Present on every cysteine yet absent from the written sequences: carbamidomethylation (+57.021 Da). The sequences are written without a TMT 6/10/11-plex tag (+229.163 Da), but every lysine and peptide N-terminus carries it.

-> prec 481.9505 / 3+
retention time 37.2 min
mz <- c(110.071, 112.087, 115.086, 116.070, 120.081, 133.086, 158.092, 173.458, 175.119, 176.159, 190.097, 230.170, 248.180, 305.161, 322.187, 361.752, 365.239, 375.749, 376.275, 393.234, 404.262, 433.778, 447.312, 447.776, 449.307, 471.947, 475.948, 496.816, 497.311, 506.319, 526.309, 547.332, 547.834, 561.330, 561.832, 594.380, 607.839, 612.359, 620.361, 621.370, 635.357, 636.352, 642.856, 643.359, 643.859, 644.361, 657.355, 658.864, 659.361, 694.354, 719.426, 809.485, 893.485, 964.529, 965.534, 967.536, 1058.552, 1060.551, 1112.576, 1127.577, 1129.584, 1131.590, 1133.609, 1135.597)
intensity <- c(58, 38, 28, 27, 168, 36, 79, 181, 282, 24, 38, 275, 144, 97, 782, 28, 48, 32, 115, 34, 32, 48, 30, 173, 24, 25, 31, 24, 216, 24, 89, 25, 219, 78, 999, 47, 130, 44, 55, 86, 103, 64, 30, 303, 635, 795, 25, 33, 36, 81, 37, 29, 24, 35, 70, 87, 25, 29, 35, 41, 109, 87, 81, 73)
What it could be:
* YKGSVEFR, 99%
PTMs: only the fixed ones
Formula: C61[13C]8H108N14[15N]2O17
Calculated monoisotopic mass: 1442.8287 Da
Error: +0.6 ppm
Explained intensity: 44%
Source protein: Glyceraldehyde-3-phosphate dehydrogenase, testis-specific (GAPDHS, O14556)
Species: Homo sapiens
Order taken from the database: none
Ions assigned:
561.832	b6++
322.187	y2
175.119	y1
230.170	cleaved tag
497.311	b5++
447.776	b4++
120.081	imm(F)
305.161	y2-NH3
526.309	y7++
694.354	y6
158.092	y1-NH3
365.239	a1
112.087	imm(R-NH3)
393.234	b1
375.749	b2++
404.262	b3++
475.948	p-H2O+++

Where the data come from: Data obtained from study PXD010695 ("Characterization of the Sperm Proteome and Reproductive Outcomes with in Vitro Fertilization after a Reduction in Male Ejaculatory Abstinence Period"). The sample material stems from Homo sapiens. The sample: material: sperm from semen; clinical group: normal. Digested with trypsin. Peptides were fragmented with HCD and the spectra were recorded on Orbitrap Fusion.